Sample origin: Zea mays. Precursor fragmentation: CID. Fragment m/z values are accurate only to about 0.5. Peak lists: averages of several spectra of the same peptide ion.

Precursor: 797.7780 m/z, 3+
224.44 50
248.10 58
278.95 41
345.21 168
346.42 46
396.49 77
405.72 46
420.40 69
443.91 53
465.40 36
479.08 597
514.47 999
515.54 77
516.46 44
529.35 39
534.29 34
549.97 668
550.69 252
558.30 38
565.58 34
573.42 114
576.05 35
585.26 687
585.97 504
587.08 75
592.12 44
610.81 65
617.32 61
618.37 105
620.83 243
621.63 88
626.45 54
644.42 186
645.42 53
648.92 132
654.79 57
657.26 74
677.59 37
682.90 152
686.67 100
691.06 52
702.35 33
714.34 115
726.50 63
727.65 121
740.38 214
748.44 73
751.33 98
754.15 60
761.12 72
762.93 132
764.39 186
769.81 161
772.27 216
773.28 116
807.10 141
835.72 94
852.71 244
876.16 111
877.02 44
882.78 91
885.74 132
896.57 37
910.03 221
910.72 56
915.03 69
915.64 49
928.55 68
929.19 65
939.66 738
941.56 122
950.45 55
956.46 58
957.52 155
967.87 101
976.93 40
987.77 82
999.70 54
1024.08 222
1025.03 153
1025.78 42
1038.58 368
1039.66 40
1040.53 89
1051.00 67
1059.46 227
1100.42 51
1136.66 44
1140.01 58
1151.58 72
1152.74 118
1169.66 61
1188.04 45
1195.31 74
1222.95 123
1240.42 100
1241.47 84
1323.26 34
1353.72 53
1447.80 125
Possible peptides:
1. [+229.1629]-DQLADIAAAAALVSAHALDAVR [confident]
Mods: a TMT 6/10/11-plex tag on the N-terminus
Formula: C101[13C]4H176N29[15N]O33
Theoretical neutral mass: 2390.3121 Da
Intensity explained: 51%
Bond coverage: 14 of 21
Order not fixed by the main ion series: D1-A4, A15-H16, L18-A20, V21-R22
Assignments:
- y5, 573.42
- y6, 644.42
- y8, 852.71
- y9, 939.66
- y10, 1038.58
- y14²⁺, 682.90
- y16²⁺, 754.15
- b4, 657.26
- b5, 772.27
- b6, 885.74
- b7, 956.46
- b8²⁺, 514.47
- b9²⁺, 549.97
- b10, 1169.66
- b10²⁺, 585.26
- b11²⁺, 620.83
- b12, 1353.72
- b17²⁺, 910.03
- b20²⁺, 1059.46
- y6-H2O, 626.45
- y7-NH3, 764.39
- b10-NH3, 1152.74
- b18-H2O²⁺, 957.52
- a3, 558.30
- y3 or b1, 345.21
- y21²⁺ or b19²⁺, 1024.08
- y6 isotope, 645.42
- b5 isotope, 773.28
- y10 isotope, 1039.66